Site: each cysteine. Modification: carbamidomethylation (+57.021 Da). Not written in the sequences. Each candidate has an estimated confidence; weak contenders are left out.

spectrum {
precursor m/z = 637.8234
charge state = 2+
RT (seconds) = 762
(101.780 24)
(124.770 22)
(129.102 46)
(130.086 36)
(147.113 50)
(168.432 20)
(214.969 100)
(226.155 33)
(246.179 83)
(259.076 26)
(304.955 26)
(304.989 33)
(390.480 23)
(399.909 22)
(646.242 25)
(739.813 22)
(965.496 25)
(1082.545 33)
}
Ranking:
1. KPEQLGM[Oxidation]NDVK (prob. 0.90)
Molecular formula: C53H91N15O19S | Calculated monoisotopic mass: 1273.6336 Da | Intensity explained: 43% | Bonds covered: 3 of 10 | Protein: Chaperone MoxR1 (moxR1, Q79FN7) | Taxon: Mycobacterium tuberculosis | Residues the ladder does not order: K1-P2, E3-D9
Interpreted peaks: y(1)-H2O = 129.10; y(1)-NH3 = 130.09; y(1) = 147.11; b(2) = 226.16; y(2) = 246.18; y(10)-CH4SO = 1082.55

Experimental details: Organism(s): Mycobacterium tuberculosis. Sample conditions: material: cells; medium: Middlebrook 7H9 with OADC; extract: whole-cell lysate, in-gel trypsin digest. The digest was prepared with trypsin. These spectra were measured on Q Exactive.